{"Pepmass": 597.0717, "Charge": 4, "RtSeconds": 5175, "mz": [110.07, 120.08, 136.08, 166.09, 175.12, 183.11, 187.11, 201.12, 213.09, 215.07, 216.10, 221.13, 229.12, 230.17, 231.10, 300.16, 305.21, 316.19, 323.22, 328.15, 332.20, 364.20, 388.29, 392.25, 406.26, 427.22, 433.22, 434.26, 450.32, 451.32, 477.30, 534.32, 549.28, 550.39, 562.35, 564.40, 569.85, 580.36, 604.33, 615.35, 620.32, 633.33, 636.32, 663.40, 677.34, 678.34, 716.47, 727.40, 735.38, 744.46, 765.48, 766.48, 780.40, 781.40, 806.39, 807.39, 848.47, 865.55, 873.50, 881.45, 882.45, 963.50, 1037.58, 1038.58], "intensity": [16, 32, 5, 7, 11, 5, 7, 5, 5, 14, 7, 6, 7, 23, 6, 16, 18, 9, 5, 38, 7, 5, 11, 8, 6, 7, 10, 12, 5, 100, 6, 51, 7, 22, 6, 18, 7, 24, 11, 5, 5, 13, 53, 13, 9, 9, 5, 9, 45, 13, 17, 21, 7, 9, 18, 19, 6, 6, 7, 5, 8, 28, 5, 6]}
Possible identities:
1. (+304.21)-TAGPLESSETEEASQLK(+304.21) (confidence 90%)
Mods: a TMTpro tag on the N-terminus and a TMTpro tag on K17
Chemical formula: C89[13C]14H171N21[15N]4O38
Error: +0.4 ppm
Share of listed intensity explained: 25%
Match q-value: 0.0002
Protein match: Ribosome-binding protein 1 (RRBP1, Q9P2E9)
Organism: Homo sapiens
Residues the ladder does not order: P4-L5, S7-Q15
Matched peaks: 305.21: intact tag | 406.26: b1 | 427.22: internal PLES | 451.32: y1 | 477.30: b2 | 534.32: b3 | 564.40: y2 | 716.47: a5 | 744.46: b5 | 873.50: b6
Probably co-isolated: (+304.21)-EDAGEVTFSLGNSR (3+), giving 175.12: y1 | 433.22: y4 | 549.28: b2 | 620.32: b3 | 633.33: y6 | 677.34: b4 | 780.40: y7 | 806.39: b5 | 881.45: y8

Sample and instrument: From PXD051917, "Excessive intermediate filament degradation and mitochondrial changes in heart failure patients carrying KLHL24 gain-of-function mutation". Species: Homo sapiens. Digest: trypsin. How were the spectra acquired? On Orbitrap Exploris 480, using HCD.